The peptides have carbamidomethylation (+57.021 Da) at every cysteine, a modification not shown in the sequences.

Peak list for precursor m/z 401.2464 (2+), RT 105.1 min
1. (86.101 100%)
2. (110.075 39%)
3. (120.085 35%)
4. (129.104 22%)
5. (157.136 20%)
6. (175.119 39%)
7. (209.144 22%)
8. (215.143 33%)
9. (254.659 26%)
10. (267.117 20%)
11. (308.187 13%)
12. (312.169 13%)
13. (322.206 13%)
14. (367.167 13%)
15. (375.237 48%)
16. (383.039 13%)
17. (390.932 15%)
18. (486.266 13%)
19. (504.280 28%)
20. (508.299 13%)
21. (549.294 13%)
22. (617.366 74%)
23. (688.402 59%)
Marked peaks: 175.12 y1, 375.24 y3, 504.28 y4, 617.37 y5, 688.40 y6, 486.27 y4-H2O, 157.14 a2
Assignment: LALESLR, confident
Chemical formula: C35H64N10O11
Theoretical neutral mass: 800.4756 Da
Intensity explained: 41%
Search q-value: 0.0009
Measured neutral mass: 800.478 Da

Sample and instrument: The sample: organism: Helicobacter pylori. The protease here was trypsin.